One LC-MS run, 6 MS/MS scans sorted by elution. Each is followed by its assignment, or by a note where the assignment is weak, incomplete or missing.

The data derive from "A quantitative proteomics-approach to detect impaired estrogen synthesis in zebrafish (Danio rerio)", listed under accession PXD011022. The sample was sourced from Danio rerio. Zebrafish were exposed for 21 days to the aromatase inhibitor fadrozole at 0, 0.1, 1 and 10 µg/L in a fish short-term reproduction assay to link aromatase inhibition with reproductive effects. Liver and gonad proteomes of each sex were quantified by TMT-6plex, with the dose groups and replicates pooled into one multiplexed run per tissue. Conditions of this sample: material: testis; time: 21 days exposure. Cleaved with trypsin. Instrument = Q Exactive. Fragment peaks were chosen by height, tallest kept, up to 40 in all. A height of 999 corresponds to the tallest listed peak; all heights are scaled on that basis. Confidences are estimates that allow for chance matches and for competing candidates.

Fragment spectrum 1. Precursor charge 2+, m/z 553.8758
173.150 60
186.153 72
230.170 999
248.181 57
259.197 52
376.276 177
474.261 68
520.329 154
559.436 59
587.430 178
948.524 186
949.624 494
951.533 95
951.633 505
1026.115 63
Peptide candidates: unknown

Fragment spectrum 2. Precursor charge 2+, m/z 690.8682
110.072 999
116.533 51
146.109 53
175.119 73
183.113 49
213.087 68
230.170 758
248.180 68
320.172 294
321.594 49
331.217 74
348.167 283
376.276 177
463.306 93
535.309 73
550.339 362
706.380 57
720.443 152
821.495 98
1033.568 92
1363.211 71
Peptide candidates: no confident match

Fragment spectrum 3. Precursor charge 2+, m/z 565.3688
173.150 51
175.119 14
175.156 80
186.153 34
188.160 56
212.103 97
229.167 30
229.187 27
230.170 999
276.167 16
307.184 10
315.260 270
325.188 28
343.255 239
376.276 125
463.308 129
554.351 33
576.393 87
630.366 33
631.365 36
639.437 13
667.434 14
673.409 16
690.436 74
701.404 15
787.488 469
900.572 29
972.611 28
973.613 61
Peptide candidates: no confident match

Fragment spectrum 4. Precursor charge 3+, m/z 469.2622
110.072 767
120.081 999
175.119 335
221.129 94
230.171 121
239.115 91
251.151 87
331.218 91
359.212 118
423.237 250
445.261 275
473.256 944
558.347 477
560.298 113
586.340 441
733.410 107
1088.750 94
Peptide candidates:
#1 [TMT6plex]-ENLFLHTFR, fairly confident, 95%
Peak assignments: 175.119 -> y(1) | 423.237 -> y(3) | 560.298 -> y(4) | 359.212 -> b(1) | 473.256 -> b(2) | 586.340 -> b(3) | 733.410 -> b(4) | 331.218 -> a(1) | 445.261 -> a(2) | 558.347 -> a(3) | 239.115 -> internal HT | 251.151 -> internal LH | 110.072 -> Imm-H | 120.081 -> Imm-F | 230.171 -> whole tag

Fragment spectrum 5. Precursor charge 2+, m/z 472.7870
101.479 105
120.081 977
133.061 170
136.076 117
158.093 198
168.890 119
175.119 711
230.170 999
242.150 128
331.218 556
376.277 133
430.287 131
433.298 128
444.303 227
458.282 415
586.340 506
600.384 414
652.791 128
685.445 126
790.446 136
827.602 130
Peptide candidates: unknown

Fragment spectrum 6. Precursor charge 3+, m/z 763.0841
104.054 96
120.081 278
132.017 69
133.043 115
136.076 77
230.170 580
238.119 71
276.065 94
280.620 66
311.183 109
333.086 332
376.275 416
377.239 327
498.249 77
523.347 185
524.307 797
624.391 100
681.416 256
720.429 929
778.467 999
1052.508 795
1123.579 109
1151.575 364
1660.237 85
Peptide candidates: unknown
Several fragments fit a peptide of similar m/z: [TMT6plex]-FFPVC[Carbamidomethyl]DGVMLLPGTFK[TMT6plex], charge 3, m/z 762.75; its peaks: 376.275 -> y(1) | 523.347 -> y(2) | 524.307 -> b(2) | 624.391 -> y(3) | 681.416 -> y(4) | 720.429 -> b(4) | 778.467 -> y(5) | 1052.508 -> b(7) | 1151.575 -> b(8)